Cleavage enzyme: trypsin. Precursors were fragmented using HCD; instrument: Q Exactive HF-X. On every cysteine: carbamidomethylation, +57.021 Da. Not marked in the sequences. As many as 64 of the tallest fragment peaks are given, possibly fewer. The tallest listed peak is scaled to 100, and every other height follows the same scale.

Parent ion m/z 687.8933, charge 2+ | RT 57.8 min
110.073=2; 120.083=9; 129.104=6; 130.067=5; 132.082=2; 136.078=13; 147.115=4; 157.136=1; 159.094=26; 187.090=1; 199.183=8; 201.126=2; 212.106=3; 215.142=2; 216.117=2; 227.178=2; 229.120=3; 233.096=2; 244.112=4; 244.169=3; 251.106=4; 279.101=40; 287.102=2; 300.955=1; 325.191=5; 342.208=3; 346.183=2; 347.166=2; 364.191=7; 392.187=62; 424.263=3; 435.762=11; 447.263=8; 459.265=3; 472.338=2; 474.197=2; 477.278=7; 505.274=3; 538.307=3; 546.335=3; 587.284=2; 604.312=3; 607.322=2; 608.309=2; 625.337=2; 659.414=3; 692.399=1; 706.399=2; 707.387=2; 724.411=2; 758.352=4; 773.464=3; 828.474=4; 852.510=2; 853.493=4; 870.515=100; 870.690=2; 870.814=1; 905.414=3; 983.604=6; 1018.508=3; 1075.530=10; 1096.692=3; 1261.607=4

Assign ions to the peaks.
147.12 → y1
447.26 → y4
546.34 → y5
659.41 → y6
773.46 → y7
870.52 → y8
435.76 → y8^2
983.60 → y9
1096.69 → y10
279.10 → b2
392.19 → b3
505.27 → b4
129.10 → y1-H2O
852.51 → y8-H2O
853.49 → y8-NH3
251.11 → a2
364.19 → a3
477.28 → a4
199.18 → LI-CO internal
201.13 → DL-CO internal
212.11 → PN internal
227.18 → LI internal
229.12 → DL internal
325.19 → IPN internal
342.21 → DLI internal
424.26 → PNLV internal
538.31 → PNLVN internal
625.34 → PNLVNS internal
136.08 → immonium Y

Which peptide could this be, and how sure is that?
YDLIPNLVNSVK (firm)

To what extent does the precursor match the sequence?
Using the theoretical m/z of 687.8850, one obtains an error of +12.1 ppm.

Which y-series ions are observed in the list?
y1, y4, y5, y6, y7, y8, y9 and y10.

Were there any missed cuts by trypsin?
No missed sites.